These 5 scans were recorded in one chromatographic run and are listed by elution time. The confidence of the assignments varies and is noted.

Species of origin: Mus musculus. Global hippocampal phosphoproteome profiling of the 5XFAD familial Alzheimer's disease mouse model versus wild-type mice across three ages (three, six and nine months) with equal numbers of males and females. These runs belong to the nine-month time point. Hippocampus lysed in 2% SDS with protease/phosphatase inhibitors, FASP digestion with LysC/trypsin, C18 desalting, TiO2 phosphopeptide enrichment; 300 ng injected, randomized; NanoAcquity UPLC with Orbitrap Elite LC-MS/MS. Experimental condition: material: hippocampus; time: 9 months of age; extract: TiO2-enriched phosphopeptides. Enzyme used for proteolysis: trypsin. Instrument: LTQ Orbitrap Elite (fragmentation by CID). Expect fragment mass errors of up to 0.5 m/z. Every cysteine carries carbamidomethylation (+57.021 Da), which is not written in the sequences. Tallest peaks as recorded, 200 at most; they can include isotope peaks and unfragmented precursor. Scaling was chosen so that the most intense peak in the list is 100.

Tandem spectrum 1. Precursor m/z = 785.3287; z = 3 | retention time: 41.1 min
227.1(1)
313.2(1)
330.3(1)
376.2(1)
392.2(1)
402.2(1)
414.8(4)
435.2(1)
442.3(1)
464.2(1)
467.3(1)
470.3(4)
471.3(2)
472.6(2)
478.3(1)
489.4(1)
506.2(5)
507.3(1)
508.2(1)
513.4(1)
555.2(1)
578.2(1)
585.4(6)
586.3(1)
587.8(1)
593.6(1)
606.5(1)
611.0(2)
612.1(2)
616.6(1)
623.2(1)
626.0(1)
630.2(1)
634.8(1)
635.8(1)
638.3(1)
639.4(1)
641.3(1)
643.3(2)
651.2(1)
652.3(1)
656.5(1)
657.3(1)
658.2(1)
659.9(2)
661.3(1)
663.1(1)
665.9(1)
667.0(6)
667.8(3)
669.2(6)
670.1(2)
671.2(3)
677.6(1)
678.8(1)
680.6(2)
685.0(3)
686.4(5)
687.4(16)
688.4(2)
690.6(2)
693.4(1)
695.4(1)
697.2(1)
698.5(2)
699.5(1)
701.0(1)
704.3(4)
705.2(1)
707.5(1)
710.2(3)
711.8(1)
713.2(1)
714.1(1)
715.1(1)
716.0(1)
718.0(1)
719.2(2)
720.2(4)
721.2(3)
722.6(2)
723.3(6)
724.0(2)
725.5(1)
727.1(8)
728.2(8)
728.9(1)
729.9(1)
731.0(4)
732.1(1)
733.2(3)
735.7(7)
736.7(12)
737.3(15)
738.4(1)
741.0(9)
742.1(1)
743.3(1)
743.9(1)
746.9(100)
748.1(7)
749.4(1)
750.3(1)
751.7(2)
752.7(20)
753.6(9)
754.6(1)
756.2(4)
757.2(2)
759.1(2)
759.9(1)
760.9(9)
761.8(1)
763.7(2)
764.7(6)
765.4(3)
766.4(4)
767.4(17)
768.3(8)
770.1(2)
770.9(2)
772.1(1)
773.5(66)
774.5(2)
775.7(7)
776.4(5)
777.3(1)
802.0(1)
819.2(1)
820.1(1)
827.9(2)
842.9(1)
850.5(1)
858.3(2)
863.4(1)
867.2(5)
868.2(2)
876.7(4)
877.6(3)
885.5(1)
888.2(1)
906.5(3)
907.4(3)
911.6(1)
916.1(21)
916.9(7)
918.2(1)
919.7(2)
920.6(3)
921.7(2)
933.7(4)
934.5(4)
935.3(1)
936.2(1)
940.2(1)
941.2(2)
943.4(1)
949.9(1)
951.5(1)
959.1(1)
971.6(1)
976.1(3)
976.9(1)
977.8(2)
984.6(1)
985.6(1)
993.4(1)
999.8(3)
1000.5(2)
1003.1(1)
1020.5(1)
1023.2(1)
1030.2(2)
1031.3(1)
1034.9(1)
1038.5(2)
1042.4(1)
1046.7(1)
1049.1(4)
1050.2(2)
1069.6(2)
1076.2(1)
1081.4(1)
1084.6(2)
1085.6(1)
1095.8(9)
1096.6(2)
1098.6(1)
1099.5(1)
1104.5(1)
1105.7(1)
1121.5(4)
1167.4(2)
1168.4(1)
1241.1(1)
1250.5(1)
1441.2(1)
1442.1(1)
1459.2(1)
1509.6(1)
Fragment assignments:
916.1,y15 2+
752.7,precursor-H3PO4 3+
737.3,y12 2+
1095.8,b19-H2O 2+
723.3,y6-H2O
506.2,b5-H2O
414.8,y7 2+
470.3,y4
1167.4,b10-H2O
471.3,y4 iso1
507.3,b5-H2O iso1
1168.4,b10-H2O iso1
Likeliest peptide: EPEPAPPYHS(+79.97)PEDSRDHADK
Confidence: confident
Could also be: none close

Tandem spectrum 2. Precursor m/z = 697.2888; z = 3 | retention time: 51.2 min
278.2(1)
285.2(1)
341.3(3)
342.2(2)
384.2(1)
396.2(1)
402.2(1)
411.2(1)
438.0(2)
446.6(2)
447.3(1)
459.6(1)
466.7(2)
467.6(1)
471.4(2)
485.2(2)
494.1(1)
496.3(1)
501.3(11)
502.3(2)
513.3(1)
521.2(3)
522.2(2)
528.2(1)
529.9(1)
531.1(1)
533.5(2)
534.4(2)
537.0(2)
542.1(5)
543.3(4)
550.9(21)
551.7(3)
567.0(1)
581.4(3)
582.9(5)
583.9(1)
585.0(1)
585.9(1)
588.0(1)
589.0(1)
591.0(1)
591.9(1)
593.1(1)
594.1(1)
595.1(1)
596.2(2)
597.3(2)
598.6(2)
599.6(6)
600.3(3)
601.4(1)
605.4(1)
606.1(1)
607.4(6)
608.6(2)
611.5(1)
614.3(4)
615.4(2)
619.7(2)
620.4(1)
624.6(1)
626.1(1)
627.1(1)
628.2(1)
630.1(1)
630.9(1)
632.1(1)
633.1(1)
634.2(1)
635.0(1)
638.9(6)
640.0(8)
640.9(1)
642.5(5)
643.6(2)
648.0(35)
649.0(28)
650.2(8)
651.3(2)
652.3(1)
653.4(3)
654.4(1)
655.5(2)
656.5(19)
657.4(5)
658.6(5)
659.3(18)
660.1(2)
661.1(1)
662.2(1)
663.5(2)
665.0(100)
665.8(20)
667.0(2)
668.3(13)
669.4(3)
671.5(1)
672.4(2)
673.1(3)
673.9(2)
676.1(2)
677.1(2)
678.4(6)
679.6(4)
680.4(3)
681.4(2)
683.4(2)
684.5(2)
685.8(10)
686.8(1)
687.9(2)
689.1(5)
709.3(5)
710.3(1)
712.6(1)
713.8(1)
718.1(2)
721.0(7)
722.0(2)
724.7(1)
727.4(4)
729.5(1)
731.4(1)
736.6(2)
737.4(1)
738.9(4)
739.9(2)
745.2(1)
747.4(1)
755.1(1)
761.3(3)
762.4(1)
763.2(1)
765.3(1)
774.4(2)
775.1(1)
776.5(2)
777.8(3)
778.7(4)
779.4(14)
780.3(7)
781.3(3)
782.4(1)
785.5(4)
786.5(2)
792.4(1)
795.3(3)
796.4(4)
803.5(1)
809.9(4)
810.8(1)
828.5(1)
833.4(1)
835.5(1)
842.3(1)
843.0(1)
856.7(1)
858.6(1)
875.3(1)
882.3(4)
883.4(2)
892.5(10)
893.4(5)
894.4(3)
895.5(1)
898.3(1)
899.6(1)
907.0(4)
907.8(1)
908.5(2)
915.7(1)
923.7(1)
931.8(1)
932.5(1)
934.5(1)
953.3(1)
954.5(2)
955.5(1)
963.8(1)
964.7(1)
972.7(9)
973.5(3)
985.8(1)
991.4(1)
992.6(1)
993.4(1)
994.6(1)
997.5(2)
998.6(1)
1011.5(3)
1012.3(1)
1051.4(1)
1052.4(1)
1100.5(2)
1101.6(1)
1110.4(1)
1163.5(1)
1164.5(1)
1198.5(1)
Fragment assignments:
665.0,precursor-H3PO4 3+
656.5,b11 2+ or y11-H2O 2+
659.3,y16 3+
779.4,y6
501.3,b9-H3PO4 2+
892.5,y7
972.7,b16 2+
650.2,y5
780.3,y6 iso1
721.0,b12 2+
607.4,b11-H3PO4 2+
893.4,y7 iso1
907.0,b15 2+
614.3,b5
785.5,b13 2+
738.9,y12 2+
521.2,y4
651.3,y5 iso1
485.2,b4
736.6,b13-H3PO4 2+
615.4,b5 iso1
Likeliest peptide: NRDVEM(+15.99)GNS(+79.97)VIEENEMK
Confidence: confident
Could also be: none close

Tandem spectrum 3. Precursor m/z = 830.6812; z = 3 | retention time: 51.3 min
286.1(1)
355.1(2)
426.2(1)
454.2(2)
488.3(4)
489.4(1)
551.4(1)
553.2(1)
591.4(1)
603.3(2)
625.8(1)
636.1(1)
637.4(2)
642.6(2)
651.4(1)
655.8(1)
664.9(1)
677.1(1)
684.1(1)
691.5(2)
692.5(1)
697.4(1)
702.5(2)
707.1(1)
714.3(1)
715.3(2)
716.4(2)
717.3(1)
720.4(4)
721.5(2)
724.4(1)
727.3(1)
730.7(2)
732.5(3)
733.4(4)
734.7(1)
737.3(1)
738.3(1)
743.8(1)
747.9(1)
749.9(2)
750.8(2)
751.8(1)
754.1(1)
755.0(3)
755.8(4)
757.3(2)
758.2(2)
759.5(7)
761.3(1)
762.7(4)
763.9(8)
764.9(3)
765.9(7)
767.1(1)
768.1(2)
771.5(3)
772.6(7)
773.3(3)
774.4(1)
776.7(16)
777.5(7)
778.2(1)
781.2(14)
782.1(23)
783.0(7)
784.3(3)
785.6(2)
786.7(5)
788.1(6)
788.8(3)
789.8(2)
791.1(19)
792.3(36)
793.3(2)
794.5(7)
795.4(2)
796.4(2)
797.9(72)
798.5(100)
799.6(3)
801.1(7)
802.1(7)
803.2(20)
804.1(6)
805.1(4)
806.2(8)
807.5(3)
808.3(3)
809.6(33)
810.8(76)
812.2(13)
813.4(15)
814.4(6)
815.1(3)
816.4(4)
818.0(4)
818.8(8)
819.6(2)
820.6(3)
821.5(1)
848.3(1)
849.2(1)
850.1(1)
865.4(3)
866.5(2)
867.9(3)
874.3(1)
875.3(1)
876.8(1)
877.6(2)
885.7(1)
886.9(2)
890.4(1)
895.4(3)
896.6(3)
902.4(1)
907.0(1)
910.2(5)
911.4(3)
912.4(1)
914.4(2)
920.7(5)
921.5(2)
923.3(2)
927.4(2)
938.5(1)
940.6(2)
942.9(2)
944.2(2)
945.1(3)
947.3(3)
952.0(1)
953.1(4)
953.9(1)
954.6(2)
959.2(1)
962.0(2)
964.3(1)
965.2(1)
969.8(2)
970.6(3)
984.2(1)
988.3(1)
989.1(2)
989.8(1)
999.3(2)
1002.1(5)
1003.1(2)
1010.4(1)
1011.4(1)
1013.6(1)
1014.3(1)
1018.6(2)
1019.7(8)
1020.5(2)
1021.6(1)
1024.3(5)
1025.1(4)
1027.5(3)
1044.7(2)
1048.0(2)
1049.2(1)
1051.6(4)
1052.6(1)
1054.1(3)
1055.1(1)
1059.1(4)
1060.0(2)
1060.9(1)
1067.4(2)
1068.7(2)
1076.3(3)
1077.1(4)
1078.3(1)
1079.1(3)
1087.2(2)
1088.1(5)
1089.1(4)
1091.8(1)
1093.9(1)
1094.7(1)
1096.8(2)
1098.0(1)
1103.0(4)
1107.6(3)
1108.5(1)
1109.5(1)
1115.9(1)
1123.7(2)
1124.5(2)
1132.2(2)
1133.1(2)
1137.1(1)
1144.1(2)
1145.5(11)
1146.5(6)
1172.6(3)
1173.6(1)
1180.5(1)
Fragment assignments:
797.9,precursor-H3PO4 3+
782.1,y13-H2O 2+ or b20 3+
791.1,y13 2+
813.4,b14 2+
812.2,b8-H3PO4
1019.7,y18 2+
1059.1,b19-H3PO4 2+
488.3,y4
953.1,b17-H3PO4 2+
895.4,b16-H3PO4 2+
865.4,y7
603.3,y5
454.2,b4-H3PO4
866.5,y7 iso1
489.4,y4 iso1
Likeliest peptide: RES(+79.97)VVSGDDRAEEDM(+15.99)DDVLEK
Confidence: probable
Could also be: RESVVS(+79.97)GDDRAEEDM(+15.99)DDVLEK (unlikely)
The peaks do not settle the modification site.

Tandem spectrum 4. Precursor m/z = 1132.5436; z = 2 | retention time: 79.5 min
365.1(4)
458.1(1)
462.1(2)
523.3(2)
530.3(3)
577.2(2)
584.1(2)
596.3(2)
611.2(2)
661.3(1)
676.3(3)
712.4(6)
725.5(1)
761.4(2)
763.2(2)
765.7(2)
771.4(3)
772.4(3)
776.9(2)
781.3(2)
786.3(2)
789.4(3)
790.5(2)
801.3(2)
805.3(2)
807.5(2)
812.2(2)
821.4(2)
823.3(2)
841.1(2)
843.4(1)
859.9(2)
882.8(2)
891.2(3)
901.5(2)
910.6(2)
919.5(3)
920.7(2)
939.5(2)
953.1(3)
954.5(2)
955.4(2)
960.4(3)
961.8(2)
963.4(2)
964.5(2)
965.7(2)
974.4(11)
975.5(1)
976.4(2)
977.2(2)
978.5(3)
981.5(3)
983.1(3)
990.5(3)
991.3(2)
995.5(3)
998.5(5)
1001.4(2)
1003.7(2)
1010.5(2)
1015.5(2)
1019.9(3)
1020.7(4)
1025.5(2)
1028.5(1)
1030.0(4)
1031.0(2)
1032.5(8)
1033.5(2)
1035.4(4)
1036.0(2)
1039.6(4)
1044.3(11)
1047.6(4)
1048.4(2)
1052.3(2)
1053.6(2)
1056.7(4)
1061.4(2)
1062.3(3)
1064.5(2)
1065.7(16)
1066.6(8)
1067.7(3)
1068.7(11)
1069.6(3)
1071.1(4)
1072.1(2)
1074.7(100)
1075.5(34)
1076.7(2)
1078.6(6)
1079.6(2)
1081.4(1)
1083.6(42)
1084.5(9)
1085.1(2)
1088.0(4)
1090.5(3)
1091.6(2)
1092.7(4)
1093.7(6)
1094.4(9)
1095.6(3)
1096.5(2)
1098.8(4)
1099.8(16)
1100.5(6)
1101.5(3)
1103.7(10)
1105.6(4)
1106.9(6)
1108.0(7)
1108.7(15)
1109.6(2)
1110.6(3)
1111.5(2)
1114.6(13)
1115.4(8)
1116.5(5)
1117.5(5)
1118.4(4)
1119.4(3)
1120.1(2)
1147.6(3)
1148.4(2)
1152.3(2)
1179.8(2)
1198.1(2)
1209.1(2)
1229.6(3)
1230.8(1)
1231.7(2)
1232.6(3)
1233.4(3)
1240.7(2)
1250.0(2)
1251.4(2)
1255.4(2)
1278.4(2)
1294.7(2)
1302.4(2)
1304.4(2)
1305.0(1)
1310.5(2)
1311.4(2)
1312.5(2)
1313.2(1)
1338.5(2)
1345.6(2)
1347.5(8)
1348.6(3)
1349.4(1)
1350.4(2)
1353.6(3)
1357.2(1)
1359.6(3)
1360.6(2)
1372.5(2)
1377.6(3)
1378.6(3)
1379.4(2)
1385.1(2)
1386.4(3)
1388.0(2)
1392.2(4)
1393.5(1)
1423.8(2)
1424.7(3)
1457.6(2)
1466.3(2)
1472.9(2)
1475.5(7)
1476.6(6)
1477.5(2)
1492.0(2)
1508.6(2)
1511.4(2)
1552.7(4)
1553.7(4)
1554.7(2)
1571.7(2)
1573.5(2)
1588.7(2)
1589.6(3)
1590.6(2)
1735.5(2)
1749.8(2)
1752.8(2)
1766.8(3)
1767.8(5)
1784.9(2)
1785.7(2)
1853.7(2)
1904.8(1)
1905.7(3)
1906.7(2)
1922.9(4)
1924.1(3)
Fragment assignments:
1083.6,precursor-H3PO4 2+
974.4,y16-H2O 2+ or y16-NH3 2+
1347.5,y11
1032.5,b9
1475.5,y12
712.4,y6
1100.5,y9-NH3
1476.6,y12 iso1
1117.5,y9
1552.7,b13
1553.7,b13 iso1
1118.4,y9 iso1
1922.9,b17-H3PO4
1232.6,y10
789.4,b7
1348.6,y11 iso1
1378.6,y12-H3PO4 iso1
676.3,b6
1147.6,b10
772.4,b7-NH3
1377.6,y12-H3PO4
771.4,b7-H2O
1233.4,y10 iso1
1101.5,y9-NH3 iso1
1766.8,b15
1457.6,y12-H2O
1310.5,b11
954.5,y8
1311.4,b11 iso1
1033.5,b9 iso1
1015.5,b9-NH3
1588.7,y13
1749.8,b15-NH3
1423.8,b12
790.5,b7 iso1
Likeliest peptide: VAEQTFIKDDYLETLSS(+79.97)PK
Confidence: likely
Could also be: VAEQTFIKDDYLETLS(+79.97)SPK (unlikely)
The peaks do not settle the modification site.

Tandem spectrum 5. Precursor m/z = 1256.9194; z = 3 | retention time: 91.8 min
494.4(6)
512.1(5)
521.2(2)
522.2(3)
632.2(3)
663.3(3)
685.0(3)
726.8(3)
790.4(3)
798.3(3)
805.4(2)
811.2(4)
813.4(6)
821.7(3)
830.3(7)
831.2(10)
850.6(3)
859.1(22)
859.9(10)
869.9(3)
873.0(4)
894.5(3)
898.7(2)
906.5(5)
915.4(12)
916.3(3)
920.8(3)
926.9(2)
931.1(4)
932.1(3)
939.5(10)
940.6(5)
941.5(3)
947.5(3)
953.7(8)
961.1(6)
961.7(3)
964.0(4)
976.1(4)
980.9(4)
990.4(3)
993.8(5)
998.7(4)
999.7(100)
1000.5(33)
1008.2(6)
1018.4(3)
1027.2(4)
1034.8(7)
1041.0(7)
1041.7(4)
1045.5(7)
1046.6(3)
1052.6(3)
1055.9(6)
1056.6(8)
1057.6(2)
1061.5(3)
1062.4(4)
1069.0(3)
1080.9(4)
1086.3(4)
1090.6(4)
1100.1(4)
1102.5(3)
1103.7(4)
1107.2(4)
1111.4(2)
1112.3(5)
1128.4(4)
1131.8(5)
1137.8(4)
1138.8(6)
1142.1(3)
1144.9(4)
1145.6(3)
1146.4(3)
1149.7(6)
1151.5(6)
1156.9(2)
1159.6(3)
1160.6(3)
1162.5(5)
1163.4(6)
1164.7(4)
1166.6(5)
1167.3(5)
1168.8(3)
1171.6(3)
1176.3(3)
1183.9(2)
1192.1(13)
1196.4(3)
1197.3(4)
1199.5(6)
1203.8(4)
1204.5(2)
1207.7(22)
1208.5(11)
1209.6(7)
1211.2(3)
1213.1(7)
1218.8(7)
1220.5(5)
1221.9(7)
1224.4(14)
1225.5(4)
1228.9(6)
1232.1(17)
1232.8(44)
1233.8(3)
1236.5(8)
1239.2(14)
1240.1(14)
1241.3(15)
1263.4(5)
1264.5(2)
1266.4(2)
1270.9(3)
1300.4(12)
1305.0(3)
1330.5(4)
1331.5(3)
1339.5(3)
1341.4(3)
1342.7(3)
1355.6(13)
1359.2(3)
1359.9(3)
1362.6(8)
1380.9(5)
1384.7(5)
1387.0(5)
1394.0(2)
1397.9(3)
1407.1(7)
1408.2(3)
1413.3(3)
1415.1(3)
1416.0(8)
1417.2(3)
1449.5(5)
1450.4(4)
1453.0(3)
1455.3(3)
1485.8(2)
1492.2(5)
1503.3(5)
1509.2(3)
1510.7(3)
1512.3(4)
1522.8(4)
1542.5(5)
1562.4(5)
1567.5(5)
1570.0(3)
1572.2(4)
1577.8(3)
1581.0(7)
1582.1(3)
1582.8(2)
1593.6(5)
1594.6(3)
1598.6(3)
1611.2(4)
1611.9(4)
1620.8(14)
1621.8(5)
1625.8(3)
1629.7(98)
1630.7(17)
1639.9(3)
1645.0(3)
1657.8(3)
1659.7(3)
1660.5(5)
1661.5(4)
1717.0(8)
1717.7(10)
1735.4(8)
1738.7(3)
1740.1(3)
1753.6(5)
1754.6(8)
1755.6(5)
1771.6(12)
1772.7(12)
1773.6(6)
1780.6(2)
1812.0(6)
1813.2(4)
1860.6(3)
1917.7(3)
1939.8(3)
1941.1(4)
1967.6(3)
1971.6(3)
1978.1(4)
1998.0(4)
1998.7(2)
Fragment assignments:
999.7,y19 2+
1629.7,y31 2+
859.1,y16 2+
1224.4,precursor-H3PO4 3+
1192.1,y23 2+
915.4,y17 2+ or b9-NH3
1771.6,y35-H3PO4 2+ or b17
1362.6,y26 2+ or b27-H3PO4 2+
1220.5,b12
1162.5,y11
1998.0,y19
947.5,y9
1061.5,y10
Likeliest peptide: EATPLPPPENSSS(+79.97)PSSLPALGPLWTTNEEGGEAVEK
Confidence: possible
Could also be: EAT(+79.97)PLPPPENSSSPSSLPALGPLWTTNEEGGEAVEK (unlikely); EATPLPPPENSS(+79.97)SPSSLPALGPLWTTNEEGGEAVEK (unlikely); EATPLPPPENS(+79.97)SSPSSLPALGPLWTTNEEGGEAVEK (unlikely)
The peaks do not settle the modification site.